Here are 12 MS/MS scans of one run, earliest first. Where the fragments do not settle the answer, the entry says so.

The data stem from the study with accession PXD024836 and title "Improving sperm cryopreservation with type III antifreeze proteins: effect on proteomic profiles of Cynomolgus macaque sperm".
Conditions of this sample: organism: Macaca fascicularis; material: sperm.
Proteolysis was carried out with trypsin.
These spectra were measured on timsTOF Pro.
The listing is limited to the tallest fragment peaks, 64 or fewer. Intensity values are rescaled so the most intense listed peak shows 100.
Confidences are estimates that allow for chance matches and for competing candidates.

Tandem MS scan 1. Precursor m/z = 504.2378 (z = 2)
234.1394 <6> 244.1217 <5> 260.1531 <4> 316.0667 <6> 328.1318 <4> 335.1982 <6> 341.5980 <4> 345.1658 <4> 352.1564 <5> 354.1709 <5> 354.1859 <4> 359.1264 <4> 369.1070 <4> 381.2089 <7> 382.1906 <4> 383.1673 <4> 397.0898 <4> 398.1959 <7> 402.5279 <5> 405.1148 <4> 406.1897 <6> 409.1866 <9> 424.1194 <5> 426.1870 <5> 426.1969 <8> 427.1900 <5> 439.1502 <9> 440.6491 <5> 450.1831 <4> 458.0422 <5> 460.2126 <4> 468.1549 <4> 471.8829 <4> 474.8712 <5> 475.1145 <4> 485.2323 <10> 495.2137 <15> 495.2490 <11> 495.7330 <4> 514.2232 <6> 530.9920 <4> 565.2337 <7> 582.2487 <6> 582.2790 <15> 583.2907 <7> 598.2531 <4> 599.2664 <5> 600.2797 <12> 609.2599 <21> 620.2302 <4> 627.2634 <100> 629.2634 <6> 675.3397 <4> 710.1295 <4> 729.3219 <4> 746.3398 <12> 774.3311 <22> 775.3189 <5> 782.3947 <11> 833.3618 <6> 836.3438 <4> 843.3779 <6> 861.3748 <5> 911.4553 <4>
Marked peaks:
ion	m/z
y2	234.14
y3	381.21
y4	495.25
y5	582.28
y7	782.39
b4	426.20
b6	627.26
b7	774.33
b8	861.37
b5-H2O	495.21
b6-H2O	609.26
a4	398.20
a6	599.27
a7	746.34
Candidate peptides:
#1 QD[Dehydrated]TVSNFSK (80%)
#2 QDT[Dehydrated]VSNFSK (5%)

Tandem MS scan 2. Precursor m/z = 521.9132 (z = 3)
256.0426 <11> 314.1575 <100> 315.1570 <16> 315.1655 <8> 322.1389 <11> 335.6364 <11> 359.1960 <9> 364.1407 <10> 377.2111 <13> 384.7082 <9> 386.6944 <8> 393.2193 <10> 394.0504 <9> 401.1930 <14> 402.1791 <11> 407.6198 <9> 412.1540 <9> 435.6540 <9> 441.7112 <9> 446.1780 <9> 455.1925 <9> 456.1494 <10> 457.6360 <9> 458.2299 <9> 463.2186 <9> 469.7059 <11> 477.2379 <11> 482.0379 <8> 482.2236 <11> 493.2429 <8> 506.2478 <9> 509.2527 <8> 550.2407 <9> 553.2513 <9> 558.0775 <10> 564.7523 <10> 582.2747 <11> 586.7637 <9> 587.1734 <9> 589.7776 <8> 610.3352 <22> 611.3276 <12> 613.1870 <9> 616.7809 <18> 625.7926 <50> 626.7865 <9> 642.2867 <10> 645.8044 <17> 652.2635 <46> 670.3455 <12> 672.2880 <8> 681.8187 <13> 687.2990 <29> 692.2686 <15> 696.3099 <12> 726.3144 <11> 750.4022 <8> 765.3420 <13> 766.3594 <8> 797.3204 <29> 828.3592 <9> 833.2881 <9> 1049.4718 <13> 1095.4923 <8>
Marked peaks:
ion	m/z
y3	393.22
y4	553.25
y6	797.32
y9 2+	582.27
y10 2+	616.78
b4	401.19
b6	611.33
b9 2+	506.25
y8-NH3	1049.47
b3-H2O	314.16
b7-NH3	750.40
Candidate peptides:
#1 HPPS[Dehydrated]PIRDEC[Carbamidomethyl]FAR (35%)
#2 other (65%)

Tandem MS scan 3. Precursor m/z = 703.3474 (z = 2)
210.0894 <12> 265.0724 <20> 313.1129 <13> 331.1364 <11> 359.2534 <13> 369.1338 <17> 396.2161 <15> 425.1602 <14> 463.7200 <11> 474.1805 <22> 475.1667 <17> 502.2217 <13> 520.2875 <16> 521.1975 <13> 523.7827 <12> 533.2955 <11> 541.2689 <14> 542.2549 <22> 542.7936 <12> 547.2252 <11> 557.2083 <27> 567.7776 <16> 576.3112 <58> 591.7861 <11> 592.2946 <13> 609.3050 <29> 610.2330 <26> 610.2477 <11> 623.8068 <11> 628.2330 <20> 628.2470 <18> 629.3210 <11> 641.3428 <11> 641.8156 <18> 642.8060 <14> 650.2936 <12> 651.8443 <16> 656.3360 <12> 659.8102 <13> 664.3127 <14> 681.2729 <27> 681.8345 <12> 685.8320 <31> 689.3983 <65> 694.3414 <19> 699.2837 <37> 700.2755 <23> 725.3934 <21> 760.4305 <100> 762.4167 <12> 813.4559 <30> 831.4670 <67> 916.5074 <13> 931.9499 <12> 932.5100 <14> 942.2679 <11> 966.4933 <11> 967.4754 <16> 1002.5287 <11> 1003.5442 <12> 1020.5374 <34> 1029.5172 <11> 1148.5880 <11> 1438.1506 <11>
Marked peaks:
ion	m/z
y5	576.31
y6	689.40
y7	760.43
y8	831.47
y9	932.51
y12 2+	609.31
b5	474.18
y10-NH3	1002.53
b4-H2O	369.13
b6-H2O	557.21
b7-H2O	628.25
b8-H2O	699.28
b8-NH3	700.28
prec-H2O 2+	694.34
Candidate peptides:
#1 STSQ[Ammonia-loss]STAALGC[Carbamidomethyl]LVK (40%)
#2 other (60%)

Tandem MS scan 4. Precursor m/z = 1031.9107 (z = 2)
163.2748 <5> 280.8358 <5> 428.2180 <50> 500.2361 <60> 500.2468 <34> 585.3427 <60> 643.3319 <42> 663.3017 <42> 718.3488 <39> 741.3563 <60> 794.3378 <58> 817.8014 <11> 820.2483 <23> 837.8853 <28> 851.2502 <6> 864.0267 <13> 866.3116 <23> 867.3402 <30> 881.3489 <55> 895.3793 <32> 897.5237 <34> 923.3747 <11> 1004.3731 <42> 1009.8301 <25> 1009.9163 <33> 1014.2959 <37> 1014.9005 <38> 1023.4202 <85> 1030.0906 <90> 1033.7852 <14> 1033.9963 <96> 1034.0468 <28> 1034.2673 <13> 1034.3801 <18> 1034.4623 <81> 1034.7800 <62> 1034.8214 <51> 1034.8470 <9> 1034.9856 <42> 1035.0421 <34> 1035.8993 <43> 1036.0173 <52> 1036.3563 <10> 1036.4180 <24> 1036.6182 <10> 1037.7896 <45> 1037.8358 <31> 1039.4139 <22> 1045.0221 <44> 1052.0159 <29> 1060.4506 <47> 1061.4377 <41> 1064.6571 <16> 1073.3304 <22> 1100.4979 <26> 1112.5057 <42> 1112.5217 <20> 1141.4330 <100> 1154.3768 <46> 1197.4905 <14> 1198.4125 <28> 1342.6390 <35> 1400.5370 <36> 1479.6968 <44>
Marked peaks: none
Candidate peptides: unidentified

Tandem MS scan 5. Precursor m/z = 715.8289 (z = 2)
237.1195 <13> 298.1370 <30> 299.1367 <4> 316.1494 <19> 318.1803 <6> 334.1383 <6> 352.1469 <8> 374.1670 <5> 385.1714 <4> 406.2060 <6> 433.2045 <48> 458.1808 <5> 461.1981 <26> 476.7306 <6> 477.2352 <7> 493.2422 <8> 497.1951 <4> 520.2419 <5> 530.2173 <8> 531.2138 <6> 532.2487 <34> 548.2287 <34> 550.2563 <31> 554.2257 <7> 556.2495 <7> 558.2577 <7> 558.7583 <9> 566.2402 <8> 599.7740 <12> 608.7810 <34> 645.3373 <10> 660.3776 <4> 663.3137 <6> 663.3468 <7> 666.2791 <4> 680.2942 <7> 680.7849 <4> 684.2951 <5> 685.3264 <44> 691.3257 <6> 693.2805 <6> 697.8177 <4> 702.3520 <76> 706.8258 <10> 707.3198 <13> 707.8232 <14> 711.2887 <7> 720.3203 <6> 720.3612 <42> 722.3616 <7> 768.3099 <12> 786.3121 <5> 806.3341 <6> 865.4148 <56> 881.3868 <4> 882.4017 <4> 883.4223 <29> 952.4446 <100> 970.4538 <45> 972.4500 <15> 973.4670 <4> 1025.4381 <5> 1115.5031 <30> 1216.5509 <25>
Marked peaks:
ion	m/z
y3	406.21
y4	493.24
y5	550.26
y6	663.35
y7	720.36
y8	883.42
y9	952.44
y9 2+	476.73
y10	1115.50
y10 2+	558.26
y11	1216.55
y11 2+	608.78
b3	316.15
b5	548.23
b6	711.29
b7	768.31
b8	881.39
b10	1025.44
y5-H2O	532.25
y6-H2O	645.34
y7-H2O	702.35
y8-H2O	865.41
y8-H2O 2+	433.20
y11-H2O 2+	599.77
b3-H2O	298.14
b4-H2O	461.20
b5-H2O	530.22
b6-H2O	693.28
prec-H2O 2+	706.83
prec-NH3 2+	707.32
internal TYS[Dehydrated]	334.14
internal TYS[Dehydrated]Y	497.20
y9 2+ isotope	477.24
y10 2+ isotope	558.76
prec-NH3 2+ isotope	707.82
Candidate peptides:
#1 DVTYS[Dehydrated]YGLGSC[Carbamidomethyl]VK (85%)
#2 other (15%)
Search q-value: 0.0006

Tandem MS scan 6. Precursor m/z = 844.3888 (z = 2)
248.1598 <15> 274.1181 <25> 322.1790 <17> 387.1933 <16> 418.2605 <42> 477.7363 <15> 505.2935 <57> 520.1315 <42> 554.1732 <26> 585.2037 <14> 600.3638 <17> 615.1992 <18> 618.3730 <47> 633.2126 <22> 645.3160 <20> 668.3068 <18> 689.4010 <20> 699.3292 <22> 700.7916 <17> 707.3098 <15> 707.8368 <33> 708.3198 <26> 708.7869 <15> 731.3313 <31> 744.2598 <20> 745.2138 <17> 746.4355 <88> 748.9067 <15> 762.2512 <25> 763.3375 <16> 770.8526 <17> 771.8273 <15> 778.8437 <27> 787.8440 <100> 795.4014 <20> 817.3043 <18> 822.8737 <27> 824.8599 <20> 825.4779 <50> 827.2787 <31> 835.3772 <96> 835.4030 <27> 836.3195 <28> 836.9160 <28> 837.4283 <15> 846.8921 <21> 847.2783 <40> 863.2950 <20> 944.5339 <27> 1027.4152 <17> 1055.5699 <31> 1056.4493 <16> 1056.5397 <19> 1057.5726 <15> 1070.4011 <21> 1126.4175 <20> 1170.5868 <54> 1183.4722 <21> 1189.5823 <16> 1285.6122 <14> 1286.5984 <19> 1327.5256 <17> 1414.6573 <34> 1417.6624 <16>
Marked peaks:
ion	m/z
y2	248.16
y4	418.26
y5	505.29
y6	618.37
y7	689.40
y8	746.44
y10	944.53
y11	1055.57
y12	1170.59
y13	1285.61
y14	1414.66
y14 2+	707.84
y15 2+	787.84
b2	274.12
b5	633.21
b6	744.26
b10	1070.40
b11	1183.47
b13	1327.53
y6-H2O	600.36
y9-H2O	825.48
y14-NH3 2+	699.33
y15-H2O 2+	778.84
b5-H2O	615.20
b7-H2O	827.28
prec-H2O 2+	835.38
internal C[Carbamidomethyl]EDD	520.13
Candidate peptides:
#1 LC[Carbamidomethyl]EDDE[Dehydrated]TPGALSGLTK (30%)
#2 LC[Carbamidomethyl]EDDET[Dehydrated]PGALSGLTK (20%)
#3 other (50%)

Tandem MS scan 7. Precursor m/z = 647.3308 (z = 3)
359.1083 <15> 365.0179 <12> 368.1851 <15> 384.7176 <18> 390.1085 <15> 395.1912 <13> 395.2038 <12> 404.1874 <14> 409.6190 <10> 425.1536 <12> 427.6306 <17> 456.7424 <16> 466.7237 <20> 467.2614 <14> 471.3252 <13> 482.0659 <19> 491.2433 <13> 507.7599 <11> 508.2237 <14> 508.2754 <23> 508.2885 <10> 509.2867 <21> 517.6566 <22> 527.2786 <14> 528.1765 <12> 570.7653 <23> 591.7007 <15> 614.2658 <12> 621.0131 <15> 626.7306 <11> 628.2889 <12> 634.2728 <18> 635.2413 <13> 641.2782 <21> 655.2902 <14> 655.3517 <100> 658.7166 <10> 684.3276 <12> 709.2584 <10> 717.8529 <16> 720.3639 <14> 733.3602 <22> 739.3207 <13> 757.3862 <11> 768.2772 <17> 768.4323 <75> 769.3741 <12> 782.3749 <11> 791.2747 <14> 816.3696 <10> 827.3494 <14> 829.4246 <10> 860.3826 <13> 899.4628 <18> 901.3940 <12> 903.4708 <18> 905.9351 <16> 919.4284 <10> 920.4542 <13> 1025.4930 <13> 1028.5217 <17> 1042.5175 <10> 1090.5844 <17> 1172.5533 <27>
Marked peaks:
ion	m/z
y3	395.20
y4	508.29
y5	655.35
y6	768.43
y6 2+	384.72
y7	899.46
y8	1028.52
b8 2+	456.74
b10	1172.55
Candidate peptides:
#1 LKTK[Carbamyl]PADDEMLFIYGR (20%)
#2 LK[Carbamyl]TKPADDEMLFIYGR (15%)
#3 other (65%)

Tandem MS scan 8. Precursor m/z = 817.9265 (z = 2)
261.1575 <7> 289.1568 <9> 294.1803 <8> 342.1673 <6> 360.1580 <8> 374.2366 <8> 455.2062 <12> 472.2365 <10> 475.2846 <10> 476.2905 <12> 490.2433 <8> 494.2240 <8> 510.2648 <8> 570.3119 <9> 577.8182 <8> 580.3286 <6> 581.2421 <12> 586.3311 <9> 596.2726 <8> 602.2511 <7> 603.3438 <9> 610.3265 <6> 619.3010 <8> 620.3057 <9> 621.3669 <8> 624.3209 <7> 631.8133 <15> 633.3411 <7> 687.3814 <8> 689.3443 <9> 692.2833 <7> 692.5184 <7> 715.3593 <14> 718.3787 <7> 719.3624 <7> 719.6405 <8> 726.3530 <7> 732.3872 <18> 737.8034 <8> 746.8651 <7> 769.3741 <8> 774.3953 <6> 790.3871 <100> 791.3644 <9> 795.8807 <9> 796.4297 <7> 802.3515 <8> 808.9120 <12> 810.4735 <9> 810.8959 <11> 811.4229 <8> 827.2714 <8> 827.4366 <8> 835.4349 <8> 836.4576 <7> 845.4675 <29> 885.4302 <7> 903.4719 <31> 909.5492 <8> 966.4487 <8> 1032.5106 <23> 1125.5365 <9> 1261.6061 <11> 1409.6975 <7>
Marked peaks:
ion	m/z
y8	790.39
y9	903.47
y10	1032.51
y12	1261.61
b2	261.16
b3	374.24
b4	475.28
b5	603.34
b6	732.39
b7	845.47
b6-NH3	715.36
prec-H2O 2+	808.91
internal ITQQ[Deamidated]	472.24
Candidate peptides:
#1 IFITQQ[Deamidated]IPISDSSGK (90%)
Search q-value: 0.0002

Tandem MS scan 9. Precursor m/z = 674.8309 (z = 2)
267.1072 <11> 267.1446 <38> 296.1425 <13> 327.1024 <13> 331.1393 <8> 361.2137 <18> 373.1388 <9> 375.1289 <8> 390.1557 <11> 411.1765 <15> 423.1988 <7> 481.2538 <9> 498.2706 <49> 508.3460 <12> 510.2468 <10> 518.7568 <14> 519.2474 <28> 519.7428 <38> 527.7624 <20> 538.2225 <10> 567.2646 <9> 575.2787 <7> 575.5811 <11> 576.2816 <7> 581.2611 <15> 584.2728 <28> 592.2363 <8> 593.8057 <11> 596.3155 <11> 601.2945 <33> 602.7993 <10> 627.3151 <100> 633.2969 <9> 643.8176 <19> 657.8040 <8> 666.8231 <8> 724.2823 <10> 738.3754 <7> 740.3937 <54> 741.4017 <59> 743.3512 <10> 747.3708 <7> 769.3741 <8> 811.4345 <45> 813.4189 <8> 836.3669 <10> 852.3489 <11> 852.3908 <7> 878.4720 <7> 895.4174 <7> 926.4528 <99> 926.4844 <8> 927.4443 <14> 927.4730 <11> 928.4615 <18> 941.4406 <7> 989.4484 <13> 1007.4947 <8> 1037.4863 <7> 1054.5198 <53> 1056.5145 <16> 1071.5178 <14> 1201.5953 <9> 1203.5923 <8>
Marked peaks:
ion	m/z
y3	361.21
y4	498.27
y5	627.32
y6	740.39
y7	811.43
y8	926.45
y9	1054.52
y9 2+	527.76
y10	1201.60
y10 2+	601.29
b3	423.20
b4	538.22
y4-NH3	481.25
y9-NH3	1037.49
y9-H2O 2+	518.76
y9-NH3 2+	519.25
b5-NH3	592.24
a2	267.14
internal EH	267.11
Candidate peptides:
#1 FFQDAIEHVSR (99%)
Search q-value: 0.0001

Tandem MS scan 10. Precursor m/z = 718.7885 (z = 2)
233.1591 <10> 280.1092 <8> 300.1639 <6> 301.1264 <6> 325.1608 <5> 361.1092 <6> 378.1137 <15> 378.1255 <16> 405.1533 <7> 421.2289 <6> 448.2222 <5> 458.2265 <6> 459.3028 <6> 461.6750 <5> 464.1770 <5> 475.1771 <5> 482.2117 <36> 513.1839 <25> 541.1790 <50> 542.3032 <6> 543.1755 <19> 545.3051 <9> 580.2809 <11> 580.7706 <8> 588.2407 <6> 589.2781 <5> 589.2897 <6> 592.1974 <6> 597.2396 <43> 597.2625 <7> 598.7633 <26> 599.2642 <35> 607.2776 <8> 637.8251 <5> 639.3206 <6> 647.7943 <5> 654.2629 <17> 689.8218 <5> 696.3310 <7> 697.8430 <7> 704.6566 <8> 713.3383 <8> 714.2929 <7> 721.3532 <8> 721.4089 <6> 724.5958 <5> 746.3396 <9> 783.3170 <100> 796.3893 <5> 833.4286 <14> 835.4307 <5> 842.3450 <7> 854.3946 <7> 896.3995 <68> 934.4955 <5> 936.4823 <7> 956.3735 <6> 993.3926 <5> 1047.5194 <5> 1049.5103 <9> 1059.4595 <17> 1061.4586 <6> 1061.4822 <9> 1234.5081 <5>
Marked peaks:
ion	m/z
y3	482.21
y4	597.24
y5	783.32
y6	896.40
y7	1059.46
y8 2+	598.76
b4	541.18
b5	654.26
a4	513.18
internal HY	301.13
y8 2+ isotope	599.26
Candidate peptides:
#1 C[Pyro-carbamidomethyl]PHYLWDC[Carbamidomethyl]FR (75%)
#2 other (25%)

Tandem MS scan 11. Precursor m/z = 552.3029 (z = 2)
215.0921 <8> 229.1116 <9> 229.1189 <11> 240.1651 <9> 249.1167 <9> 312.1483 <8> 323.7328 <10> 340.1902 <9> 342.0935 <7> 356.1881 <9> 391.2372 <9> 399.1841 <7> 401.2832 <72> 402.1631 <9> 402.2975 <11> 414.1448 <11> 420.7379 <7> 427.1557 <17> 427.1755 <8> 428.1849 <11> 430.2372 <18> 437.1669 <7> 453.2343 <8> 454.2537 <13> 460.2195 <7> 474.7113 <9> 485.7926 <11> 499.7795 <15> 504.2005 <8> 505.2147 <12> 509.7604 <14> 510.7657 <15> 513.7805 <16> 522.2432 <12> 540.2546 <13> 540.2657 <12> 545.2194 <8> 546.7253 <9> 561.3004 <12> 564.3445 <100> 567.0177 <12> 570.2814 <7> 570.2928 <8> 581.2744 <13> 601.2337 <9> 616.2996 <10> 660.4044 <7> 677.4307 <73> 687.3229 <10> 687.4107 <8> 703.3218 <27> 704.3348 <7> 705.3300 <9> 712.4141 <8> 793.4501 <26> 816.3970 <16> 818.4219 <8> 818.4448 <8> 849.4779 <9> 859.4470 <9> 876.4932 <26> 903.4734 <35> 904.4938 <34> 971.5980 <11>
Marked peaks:
ion	m/z
y3	401.28
y4	564.34
y5	677.43
b2	229.12
b3	312.15
b4	427.18
b5	540.27
b6	703.32
b7	816.40
y5-NH3	660.40
y8-H2O 2+	485.79
b5-H2O	522.24
a4	399.18
Candidate peptides:
#1 DLT[Dehydrated]DIYLLR (50%)
#2 DLTD[Dehydrated]IYLLR (35%)
#3 D[Dehydrated]LTDIYLLR (5%)

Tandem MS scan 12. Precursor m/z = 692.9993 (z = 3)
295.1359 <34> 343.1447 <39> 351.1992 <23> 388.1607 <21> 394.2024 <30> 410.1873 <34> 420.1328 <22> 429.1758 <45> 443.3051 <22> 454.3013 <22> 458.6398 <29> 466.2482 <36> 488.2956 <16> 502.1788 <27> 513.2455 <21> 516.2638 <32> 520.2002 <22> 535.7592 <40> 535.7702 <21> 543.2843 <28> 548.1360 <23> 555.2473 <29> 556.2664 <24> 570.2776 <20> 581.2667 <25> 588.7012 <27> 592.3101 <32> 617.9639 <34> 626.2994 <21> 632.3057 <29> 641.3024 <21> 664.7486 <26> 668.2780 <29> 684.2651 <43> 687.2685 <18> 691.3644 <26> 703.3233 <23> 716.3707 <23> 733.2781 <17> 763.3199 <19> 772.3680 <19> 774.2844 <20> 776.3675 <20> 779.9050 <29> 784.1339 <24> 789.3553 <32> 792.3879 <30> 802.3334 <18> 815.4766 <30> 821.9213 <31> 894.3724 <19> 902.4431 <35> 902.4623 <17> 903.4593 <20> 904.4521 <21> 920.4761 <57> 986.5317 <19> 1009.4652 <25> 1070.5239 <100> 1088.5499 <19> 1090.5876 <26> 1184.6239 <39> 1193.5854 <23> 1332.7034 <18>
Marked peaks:
ion	m/z
y4	555.25
y6	789.36
y7	902.44
y9	1070.52
y9 2+	535.77
y10 2+	592.31
b7	894.37
b4-H2O	502.18
Candidate peptides:
#1 DIMC[Carbamidomethyl]QVFLPALSFN[Deamidated]QHR (35%)
#2 DIMC[Carbamidomethyl]QVFLPALSFNQ[Deamidated]HR (10%)
#3 other (55%)